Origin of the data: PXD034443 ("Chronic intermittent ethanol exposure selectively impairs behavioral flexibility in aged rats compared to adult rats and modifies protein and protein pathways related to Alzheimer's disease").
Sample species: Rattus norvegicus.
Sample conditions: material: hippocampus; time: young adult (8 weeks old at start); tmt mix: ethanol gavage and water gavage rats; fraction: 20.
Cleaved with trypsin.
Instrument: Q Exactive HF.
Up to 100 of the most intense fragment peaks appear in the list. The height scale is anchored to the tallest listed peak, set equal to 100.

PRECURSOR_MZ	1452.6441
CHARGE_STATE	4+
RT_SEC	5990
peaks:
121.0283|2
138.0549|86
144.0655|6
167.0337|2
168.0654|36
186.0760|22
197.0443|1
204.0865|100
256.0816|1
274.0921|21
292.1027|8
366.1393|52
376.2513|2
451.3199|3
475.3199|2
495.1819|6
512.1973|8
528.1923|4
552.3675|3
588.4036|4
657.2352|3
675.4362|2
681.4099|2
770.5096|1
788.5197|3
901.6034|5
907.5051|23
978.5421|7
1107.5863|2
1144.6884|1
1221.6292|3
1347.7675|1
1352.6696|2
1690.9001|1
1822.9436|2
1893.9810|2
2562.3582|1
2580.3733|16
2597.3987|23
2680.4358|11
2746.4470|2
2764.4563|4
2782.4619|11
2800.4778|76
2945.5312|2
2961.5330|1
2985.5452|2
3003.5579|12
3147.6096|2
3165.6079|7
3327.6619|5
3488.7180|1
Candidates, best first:
- [+304.2071]-AVISLLN[+3210.1373]ETMNEAPEETK[+304.2071] [90%]
Modified residues: a TMTpro tag on the N-terminus, an N-glycan of composition HexNAc6Hex6Fuc1NeuAc3 on N7 and a TMTpro tag on K18
Formula: C223[13C]14H390N32[15N]4O126S
Calculated mass: 5806.5289 Da
Precursor mass error: +3.2 ppm
Matched intensity: 88%
Bonds covered: 15 of 17
Measured neutral mass: 5806.547 Da
Residues whose order the peaks leave open: N7-E8, P14-E15
Annotated peaks: 451.3199: y1; 552.3675: y2; 681.4099: y3; 907.5051: y5; 978.5421: y6; 1107.5863: y7; 1221.6292: y8; 1352.6696: y9; 376.2513: b1; 475.3199: b2; 588.4036: b3; 675.4362: b4; 788.5197: b5; 901.6034: b6; 1144.6884: b8; 1690.9001: b13; 770.5096: b5-H2O; 138.0549: oxonium HexNAc fragment; 144.0655: oxonium HexNAc fragment; 168.0654: oxonium HexNAc-2H2O; 186.0760: oxonium HexNAc-H2O; 204.0865: oxonium HexNAc; 274.0921: oxonium NeuAc-H2O; 292.1027: oxonium NeuAc; 366.1393: oxonium HexHexNAc; 512.1973: oxonium HexHexNAcFuc; 528.1923: oxonium Hex2HexNAc; 657.2352: oxonium HexHexNAcNeuAc; 2597.3987: Y0; 2800.4778: Y1; 3003.5579: Y2; 3165.6079: Y3; 3327.6619: Y4